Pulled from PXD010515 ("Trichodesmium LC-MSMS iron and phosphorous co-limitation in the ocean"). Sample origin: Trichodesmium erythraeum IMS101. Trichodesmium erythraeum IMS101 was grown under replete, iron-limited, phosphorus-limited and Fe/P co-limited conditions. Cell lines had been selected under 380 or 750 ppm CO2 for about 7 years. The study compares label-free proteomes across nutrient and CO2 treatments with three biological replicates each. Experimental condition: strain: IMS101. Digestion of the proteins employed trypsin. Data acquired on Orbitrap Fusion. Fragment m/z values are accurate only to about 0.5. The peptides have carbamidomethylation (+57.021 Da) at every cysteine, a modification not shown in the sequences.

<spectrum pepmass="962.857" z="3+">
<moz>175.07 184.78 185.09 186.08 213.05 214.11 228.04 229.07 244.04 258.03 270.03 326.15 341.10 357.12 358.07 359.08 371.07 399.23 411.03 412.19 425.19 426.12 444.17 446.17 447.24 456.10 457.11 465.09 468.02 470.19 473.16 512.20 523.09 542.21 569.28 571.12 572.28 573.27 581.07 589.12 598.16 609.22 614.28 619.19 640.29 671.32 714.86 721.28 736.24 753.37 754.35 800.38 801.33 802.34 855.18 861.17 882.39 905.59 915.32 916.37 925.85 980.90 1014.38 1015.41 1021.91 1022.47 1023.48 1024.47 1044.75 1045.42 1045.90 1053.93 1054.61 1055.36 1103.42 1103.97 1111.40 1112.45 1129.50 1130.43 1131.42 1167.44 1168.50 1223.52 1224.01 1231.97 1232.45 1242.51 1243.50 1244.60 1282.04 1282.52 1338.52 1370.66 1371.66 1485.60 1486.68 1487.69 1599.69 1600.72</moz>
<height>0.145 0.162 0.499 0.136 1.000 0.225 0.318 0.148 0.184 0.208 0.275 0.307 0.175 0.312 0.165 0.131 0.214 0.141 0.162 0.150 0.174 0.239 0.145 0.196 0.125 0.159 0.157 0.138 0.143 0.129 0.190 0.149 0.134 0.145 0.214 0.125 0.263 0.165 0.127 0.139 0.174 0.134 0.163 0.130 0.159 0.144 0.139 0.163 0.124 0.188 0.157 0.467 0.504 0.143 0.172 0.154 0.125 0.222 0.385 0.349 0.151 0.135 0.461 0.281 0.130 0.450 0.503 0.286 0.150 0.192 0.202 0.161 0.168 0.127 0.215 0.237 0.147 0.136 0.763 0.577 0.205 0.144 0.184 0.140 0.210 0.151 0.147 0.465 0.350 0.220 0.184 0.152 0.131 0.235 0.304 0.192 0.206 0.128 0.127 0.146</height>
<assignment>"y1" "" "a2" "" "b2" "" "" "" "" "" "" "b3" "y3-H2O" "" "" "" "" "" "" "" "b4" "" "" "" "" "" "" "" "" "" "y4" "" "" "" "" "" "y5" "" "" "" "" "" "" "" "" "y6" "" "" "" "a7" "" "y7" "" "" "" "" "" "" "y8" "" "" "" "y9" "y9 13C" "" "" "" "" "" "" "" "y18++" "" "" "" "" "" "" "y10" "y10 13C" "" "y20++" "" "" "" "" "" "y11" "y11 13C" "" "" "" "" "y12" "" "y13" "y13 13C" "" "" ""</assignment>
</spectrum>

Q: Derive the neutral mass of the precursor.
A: Using (m/z − 1.00728) × 3, the mass is 2885.549 Da.

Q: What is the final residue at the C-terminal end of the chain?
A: Arginine, symbol R.

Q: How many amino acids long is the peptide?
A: It has 25 residues.

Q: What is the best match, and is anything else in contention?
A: LVIVQEVQESYLDKLDVDEVVNAIR (prob. 99%)

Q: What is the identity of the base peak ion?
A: The peak at m/z 213.05 comes from b2, that is, the first 2 residues (LV), charge 1+.

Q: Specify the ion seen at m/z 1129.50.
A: What appears at m/z 1129.50 is y10, namely the last 10 residues (DVDEVVNAIR), charge 1+.